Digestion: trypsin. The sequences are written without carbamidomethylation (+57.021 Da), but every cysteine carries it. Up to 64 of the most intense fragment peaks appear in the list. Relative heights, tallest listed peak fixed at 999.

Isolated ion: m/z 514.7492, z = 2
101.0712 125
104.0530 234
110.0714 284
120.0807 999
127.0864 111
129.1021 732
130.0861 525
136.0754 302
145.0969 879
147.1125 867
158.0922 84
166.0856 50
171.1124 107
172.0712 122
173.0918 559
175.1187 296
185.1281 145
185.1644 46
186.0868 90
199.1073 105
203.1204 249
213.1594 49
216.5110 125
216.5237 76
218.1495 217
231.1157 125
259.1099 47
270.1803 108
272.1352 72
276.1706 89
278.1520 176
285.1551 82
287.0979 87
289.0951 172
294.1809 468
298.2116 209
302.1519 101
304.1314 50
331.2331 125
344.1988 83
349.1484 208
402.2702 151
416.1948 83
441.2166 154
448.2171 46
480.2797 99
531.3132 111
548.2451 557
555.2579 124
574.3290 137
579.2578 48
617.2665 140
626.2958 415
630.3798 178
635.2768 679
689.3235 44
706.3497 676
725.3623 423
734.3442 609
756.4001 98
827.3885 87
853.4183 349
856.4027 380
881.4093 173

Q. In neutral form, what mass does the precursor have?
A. Result 1027.484 Da; calc: (m/z − 1.00728) × 2.

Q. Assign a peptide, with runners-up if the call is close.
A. TAMVANYMK
Estimated probability: 0.99

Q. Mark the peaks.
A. 147.1125 -> y1 +K, 278.1520 -> y2 +M, 441.2166 -> y3 +Y, 555.2579 -> y4 +N, 626.2958 -> y5 +A, 725.3623 -> y6 +V, 856.4027 -> y7 +M, 173.0918 -> b2 +TA, 304.1314 -> b3 +M, 129.1021 -> y1-H2O, 130.0861 -> y1-NH3, 145.0969 -> a2, 285.1551 -> VAN internal, 302.1519 -> AMV internal, 349.1484 -> ANY internal, 416.1948 -> MVAN internal, 448.2171 -> VANY internal, 104.0530 -> immonium M, 136.0754 -> immonium Y